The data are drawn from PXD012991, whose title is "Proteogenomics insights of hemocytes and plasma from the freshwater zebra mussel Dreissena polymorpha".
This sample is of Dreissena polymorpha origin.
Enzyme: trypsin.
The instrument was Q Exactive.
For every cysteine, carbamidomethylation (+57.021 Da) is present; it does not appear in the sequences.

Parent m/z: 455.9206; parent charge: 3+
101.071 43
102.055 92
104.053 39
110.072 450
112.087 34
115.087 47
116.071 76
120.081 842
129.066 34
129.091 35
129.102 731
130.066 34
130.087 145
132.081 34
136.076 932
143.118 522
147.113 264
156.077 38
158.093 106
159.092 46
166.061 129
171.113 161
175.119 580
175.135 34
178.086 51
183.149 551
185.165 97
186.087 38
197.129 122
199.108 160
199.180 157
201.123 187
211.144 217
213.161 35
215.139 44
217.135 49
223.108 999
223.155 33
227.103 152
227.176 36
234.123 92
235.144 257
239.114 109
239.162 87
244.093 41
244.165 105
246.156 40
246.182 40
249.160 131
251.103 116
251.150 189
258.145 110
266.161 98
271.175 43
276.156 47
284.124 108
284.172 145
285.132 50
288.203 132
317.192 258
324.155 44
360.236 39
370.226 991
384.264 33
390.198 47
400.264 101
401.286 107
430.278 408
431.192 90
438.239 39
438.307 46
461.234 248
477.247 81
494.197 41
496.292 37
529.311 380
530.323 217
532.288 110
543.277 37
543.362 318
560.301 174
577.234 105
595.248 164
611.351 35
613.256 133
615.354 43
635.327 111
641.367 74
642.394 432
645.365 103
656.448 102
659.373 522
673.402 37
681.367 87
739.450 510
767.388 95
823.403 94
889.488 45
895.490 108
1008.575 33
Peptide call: THDGTTPLILAAR
How sure: confident, 99%
Next best: none
Modifications: none | Formula: C59H100N18O19 | Monoisotopic mass: 1364.7412 Da | Bonds covered: 8 of 12 | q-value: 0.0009 | Source protein: Notch (DPMN_145348, A0A9D4J188) | Residues: 1724-1736
Explained peaks: 110.072: H immonium | 112.087: R-17 immonium | 158.093: y1-17 | 175.119: y1 | 239.114: b2 | 246.156: y2 | 317.192: y3 | 430.278: y4 | 494.197: b5-18 | 543.362: y5 | 595.248: b6-18 | 613.256: b6 | 656.448: y6